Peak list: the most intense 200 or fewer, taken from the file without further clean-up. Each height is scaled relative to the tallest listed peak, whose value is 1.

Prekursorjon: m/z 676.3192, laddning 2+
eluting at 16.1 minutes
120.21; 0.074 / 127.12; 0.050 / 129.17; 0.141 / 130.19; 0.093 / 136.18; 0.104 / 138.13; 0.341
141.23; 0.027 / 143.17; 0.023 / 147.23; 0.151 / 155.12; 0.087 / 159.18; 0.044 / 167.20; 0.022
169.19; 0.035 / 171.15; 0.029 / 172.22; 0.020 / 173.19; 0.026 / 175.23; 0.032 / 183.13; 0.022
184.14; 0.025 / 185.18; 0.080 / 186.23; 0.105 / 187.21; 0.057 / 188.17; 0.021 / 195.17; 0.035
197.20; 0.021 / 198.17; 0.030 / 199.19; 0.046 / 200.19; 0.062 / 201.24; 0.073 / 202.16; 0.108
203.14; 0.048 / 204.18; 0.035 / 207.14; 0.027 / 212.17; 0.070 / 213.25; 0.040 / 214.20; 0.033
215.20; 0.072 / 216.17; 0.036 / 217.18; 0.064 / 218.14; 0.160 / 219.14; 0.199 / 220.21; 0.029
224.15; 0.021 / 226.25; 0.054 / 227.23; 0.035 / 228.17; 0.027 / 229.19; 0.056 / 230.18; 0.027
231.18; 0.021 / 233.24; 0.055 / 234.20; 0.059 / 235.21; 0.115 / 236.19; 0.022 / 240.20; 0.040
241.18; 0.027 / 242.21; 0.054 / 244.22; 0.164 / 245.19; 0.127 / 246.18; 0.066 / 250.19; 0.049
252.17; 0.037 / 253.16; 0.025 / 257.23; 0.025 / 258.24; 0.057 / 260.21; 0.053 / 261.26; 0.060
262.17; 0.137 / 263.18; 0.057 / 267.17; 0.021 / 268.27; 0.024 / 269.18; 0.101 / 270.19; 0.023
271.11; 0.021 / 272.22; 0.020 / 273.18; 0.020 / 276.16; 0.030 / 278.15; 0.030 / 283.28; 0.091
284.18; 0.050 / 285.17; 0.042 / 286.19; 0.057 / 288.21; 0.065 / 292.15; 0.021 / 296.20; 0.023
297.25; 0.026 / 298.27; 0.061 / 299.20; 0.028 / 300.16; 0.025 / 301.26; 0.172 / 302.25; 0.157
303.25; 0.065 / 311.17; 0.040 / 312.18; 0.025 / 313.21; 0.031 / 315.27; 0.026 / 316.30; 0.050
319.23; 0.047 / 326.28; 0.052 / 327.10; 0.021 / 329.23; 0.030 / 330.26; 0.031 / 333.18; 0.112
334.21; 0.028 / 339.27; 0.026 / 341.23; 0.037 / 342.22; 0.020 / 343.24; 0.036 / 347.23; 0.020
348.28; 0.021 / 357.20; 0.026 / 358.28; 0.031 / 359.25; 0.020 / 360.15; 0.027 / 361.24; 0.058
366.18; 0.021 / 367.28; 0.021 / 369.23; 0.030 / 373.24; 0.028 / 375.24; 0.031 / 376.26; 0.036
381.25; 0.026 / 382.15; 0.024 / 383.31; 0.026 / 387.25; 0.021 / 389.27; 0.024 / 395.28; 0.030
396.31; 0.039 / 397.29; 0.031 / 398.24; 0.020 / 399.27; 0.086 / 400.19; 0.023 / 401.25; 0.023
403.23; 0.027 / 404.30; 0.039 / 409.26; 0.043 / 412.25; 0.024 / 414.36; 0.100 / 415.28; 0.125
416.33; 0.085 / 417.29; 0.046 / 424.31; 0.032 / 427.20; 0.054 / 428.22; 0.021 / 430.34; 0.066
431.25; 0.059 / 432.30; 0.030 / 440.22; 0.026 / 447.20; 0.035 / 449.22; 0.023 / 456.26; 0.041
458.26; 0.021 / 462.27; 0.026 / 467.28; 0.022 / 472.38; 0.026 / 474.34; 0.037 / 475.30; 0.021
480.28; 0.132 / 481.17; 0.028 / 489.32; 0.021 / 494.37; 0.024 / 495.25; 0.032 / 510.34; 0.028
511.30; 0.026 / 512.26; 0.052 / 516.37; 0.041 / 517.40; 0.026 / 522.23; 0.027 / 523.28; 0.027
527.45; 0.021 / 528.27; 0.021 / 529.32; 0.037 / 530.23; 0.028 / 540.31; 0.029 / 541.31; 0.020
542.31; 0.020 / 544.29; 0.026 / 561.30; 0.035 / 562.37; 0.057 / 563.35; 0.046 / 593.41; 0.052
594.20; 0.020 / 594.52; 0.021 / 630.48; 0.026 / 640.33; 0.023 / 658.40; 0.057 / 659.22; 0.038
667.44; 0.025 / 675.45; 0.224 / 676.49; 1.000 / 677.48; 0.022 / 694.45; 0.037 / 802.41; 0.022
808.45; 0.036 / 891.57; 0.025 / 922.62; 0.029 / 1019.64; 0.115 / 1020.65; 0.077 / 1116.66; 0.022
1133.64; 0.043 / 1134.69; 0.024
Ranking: {"AM[Oxidation]NPNNTIFDAK": "99%"}
Mods: oxidation on M2 | Error: +0.0 ppm | Intensity explained: 16% | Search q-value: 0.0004 | Precursor neutral mass: 1350.624 Da | Cleavage: one end was not made by the enzyme | Order not shown by the fragments: A1-M2, F9-D10
Peak identities: y1 +K at 147.23, y2 +A at 218.14, y4 +FD at 480.28, y5 +I at 593.41, y6 +T at 694.45, y7 +N at 808.45, y8 +N at 922.62, y9 +P at 1019.64, y10 +N at 1133.64, b2 +AM[Oxidation] at 219.14, b4 +NP at 430.34, b5 +N at 544.29, b6 +N at 658.40, y1-H2O at 129.17, y2-H2O at 200.19, b4-H2O at 412.25, b6-H2O at 640.33, a5 at 516.37, b3 or y3 at 333.18, immonium F at 120.21, y4 isotope at 481.17, y9 isotope at 1020.65

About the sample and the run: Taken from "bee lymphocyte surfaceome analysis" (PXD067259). Origin (species): Apis mellifera. Recorded for this sample: material: hemocytes; extract: cell-surface tryptic shaving peptides. Proteolysis: trypsin. Note that the data were acquired on Orbitrap Exploris 240 with HCD fragmentation. Low-resolution MS/MS; allow 0.5 m/z on fragment masses.